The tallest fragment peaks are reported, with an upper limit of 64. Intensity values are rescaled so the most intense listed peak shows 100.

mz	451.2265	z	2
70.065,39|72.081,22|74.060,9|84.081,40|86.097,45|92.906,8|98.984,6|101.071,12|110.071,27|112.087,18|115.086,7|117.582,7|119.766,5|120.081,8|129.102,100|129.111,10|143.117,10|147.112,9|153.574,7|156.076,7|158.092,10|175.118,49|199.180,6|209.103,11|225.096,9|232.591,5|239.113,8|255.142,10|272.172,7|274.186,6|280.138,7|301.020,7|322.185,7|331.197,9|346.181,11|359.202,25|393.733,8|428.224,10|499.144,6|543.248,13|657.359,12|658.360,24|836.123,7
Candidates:
  DRGVDPSR 85%
Bonds covered: 3 of 7 | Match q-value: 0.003 | From protein: Uncharacterized protein (NITMOv2_2529, A0A0K2GEC7) | Taxon: Nitrospira moscoviensis | Neutral mass: 900.438 Da | Order not shown by the fragments: D1-V4, P6-S7
Annotation:
70.065,39 "imm. P"|72.081,22 "imm. V"|74.060,9 "?"|84.081,40 "?"|86.097,45 "?"|92.906,8 "?"|98.984,6 "?"|101.071,12 "?"|110.071,27 "?"|112.087,18 "imm. R-NH3"|115.086,7 "?"|117.582,7 "?"|119.766,5 "?"|120.081,8 "?"|129.102,100 "?"|129.111,10 "?"|143.117,10 "?"|147.112,9 "?"|153.574,7 "?"|156.076,7 "?"|158.092,10 "y(1)-NH3"|175.118,49 "y(1)"|199.180,6 "?"|209.103,11 "?"|225.096,9 "?"|232.591,5 "?"|239.113,8 "?"|255.142,10 "?"|272.172,7 "?"|274.186,6 "?"|280.138,7 "?"|301.020,7 "?"|322.185,7 "?"|331.197,9 "?"|346.181,11 "?"|359.202,25 "y(3)"|393.733,8 "?"|428.224,10 "b(4)"|499.144,6 "?"|543.248,13 "b(5)"|657.359,12 "?"|658.360,24 "?"|836.123,7 "?"

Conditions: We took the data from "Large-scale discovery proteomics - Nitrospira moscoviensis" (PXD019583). Species: Nitrospira moscoviensis. Sample conditions: run type: fraction series; strain: M-1; genome: NZ_CP011801.1; material: cells; medium: NOB mineral salts medium with nitrite; setting: membrane bioreactor, steady state; extract: soluble protein fraction, high pH reversed-phase fractionated; fraction: high pH fraction 8. Proteins were cut into peptides with trypsin. Acquisition instrument: Q Exactive.